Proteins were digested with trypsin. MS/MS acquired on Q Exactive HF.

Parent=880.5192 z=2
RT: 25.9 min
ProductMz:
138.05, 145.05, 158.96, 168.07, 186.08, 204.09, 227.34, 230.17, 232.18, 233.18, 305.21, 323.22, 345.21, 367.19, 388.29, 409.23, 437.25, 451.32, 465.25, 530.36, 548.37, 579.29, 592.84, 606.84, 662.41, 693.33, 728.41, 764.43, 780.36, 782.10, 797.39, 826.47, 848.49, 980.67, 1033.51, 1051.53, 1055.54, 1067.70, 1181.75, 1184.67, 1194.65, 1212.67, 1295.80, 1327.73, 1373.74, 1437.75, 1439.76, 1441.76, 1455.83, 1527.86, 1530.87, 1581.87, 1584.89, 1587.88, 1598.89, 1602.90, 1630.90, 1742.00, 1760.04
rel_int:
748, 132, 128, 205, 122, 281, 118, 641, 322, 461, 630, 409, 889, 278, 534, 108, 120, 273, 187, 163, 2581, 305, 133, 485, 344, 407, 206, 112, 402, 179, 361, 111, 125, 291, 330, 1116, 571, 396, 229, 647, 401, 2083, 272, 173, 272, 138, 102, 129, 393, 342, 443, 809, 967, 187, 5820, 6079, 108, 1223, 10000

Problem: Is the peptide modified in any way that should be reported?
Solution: Yes, it carries a TMTpro tag on the N-terminus, carbamidomethylation on C1, a TMTpro tag on K5 and a TMTpro tag on K7.

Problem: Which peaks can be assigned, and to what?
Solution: 451.32 y1, 548.37 y2, 980.67 y3, 1067.70 y4, 1181.75 y5, 1295.80 y6, 465.25 b1, 579.29 b2, 693.33 b3, 780.36 b4, 1212.67 b5, 606.84 b5²⁺, 530.36 y2-H2O, 1194.65 b5-H2O, 437.25 a1, 1184.67 a5, 1760.04 prec, 305.21 intact tag

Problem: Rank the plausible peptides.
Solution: [+304.2071]-C[+57.0215]NNSK[+304.2071]PK[+304.2071] [firm, 99%]